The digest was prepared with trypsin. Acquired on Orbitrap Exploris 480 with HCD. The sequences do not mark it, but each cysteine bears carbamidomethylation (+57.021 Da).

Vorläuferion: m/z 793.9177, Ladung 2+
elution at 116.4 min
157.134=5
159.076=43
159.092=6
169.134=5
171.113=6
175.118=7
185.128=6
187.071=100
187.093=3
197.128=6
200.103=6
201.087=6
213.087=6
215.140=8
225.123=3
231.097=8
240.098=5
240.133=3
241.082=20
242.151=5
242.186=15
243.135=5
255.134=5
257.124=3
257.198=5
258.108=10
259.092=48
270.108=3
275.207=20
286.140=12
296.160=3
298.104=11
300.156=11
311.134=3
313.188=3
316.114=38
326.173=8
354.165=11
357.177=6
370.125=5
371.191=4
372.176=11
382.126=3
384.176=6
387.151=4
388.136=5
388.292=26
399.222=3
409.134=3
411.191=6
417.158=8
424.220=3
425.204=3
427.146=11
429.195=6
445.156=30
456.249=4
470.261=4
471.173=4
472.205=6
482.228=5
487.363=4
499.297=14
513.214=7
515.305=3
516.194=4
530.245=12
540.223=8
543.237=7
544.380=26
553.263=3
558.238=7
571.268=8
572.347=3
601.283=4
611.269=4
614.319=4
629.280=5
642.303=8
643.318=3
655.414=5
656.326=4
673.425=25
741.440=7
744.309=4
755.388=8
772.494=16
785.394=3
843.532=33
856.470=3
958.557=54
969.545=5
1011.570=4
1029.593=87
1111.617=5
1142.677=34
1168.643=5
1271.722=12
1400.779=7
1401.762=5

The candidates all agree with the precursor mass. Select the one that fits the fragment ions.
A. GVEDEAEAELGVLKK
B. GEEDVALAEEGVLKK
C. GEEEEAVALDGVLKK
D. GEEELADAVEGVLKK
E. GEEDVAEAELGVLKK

GEEELADAVEGVLKK, option D.

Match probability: 0.99
Peaks accounted for:
157.13	internal-LA-CO
159.08	a2
171.11	internal-AV
185.13	internal-LA
187.07	b2
215.14	internal-EL-CO
225.12	internal-EL-H2O
231.10	internal-EE-CO
241.08	internal-EE-H2O
242.19	internal-LK
243.14	internal-EL
257.20	y2-H2O
258.11	internal-ADA
259.09	internal-EE
275.21	y2
286.14	internal-DAV
298.10	b3-H2O
300.16	internal-LAD
316.11	b3
354.17	internal-EEL-H2O
357.18	internal-ADAV
370.13	internal-EEE-H2O
371.19	internal-LADA
372.18	internal-EEL
388.14	internal-EEE
388.29	y3
399.22	internal-EGVL
427.15	b4-H2O
429.20	internal-ELAD
445.16	b4
487.36	y4
515.31	y10^2
530.25	a5
540.22	b5-H2O
544.38	y5
558.24	b5
601.28	a6
611.27	b6-H2O
629.28	b6
655.41	y6-H2O
673.43	y6
744.31	b7
772.49	y7
843.53	y8
958.56	y9
1029.59	y10
1142.68	y11
1271.72	y12
1400.78	y13